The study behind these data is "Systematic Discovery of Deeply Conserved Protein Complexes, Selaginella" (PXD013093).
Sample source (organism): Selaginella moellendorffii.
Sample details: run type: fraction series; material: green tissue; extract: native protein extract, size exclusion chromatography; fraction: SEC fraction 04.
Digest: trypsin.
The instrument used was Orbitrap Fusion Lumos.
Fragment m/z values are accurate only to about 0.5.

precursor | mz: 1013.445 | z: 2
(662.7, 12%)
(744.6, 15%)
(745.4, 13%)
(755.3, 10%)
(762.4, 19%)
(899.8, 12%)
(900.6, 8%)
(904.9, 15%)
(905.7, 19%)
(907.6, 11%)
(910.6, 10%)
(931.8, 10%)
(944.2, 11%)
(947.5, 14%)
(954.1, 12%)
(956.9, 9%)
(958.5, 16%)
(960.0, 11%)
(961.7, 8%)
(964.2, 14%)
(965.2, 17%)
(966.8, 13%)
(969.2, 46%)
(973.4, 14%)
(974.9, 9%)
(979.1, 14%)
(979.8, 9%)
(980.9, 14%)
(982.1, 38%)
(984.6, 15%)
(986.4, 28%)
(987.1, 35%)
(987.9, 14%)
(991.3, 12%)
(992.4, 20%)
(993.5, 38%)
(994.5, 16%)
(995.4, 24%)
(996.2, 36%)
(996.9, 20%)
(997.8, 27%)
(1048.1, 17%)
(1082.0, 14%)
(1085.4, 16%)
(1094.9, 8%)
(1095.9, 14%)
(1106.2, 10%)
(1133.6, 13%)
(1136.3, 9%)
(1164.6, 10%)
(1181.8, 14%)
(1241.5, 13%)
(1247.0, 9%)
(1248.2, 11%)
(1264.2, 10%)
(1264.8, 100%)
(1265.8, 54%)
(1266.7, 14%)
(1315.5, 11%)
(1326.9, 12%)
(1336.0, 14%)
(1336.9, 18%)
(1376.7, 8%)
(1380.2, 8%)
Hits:
1. SMLETEAPQETM[Oxidation]ADTEAR (prob. 0.90)
Mods: oxidation on M12
Elemental formula: C80H132N22O35S2
Matched intensity: 17%
Backbone bonds with an ion: 2 of 17
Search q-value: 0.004
Protein: CBM20 domain-containing protein (SELMODRAFT_438530, D8QWK1)
Organism: Selaginella moellendorffii
Order not fixed by the main ion series: S1-A7, P8-E10, T11-R18
Ions assigned:
(662.7, 12%) [n/a]
(744.6, 15%) [n/a]
(745.4, 13%) [n/a]
(755.3, 10%) [n/a]
(762.4, 19%) [b7]
(899.8, 12%) [n/a]
(900.6, 8%) [n/a]
(904.9, 15%) [n/a]
(905.7, 19%) [n/a]
(907.6, 11%) [n/a]
(910.6, 10%) [y8]
(931.8, 10%) [n/a]
(944.2, 11%) [n/a]
(947.5, 14%) [n/a]
(954.1, 12%) [n/a]
(956.9, 9%) [n/a]
(958.5, 16%) [n/a]
(960.0, 11%) [n/a]
(961.7, 8%) [n/a]
(964.2, 14%) [n/a]
(965.2, 17%) [n/a]
(966.8, 13%) [n/a]
(969.2, 46%) [n/a]
(973.4, 14%) [n/a]
(974.9, 9%) [n/a]
(979.1, 14%) [n/a]
(979.8, 9%) [n/a]
(980.9, 14%) [n/a]
(982.1, 38%) [n/a]
(984.6, 15%) [n/a]
(986.4, 28%) [n/a]
(987.1, 35%) [n/a]
(987.9, 14%) [n/a]
(991.3, 12%) [n/a]
(992.4, 20%) [n/a]
(993.5, 38%) [n/a]
(994.5, 16%) [n/a]
(995.4, 24%) [n/a]
(996.2, 36%) [n/a]
(996.9, 20%) [n/a]
(997.8, 27%) [n/a]
(1048.1, 17%) [n/a]
(1082.0, 14%) [n/a]
(1085.4, 16%) [n/a]
(1094.9, 8%) [n/a]
(1095.9, 14%) [n/a]
(1106.2, 10%) [n/a]
(1133.6, 13%) [n/a]
(1136.3, 9%) [n/a]
(1164.6, 10%) [n/a]
(1181.8, 14%) [n/a]
(1241.5, 13%) [n/a]
(1247.0, 9%) [n/a]
(1248.2, 11%) [n/a]
(1264.2, 10%) [n/a]
(1264.8, 100%) [y11]
(1265.8, 54%) [y11 M+1]
(1266.7, 14%) [n/a]
(1315.5, 11%) [n/a]
(1326.9, 12%) [n/a]
(1336.0, 14%) [n/a]
(1336.9, 18%) [n/a]
(1376.7, 8%) [n/a]
(1380.2, 8%) [n/a]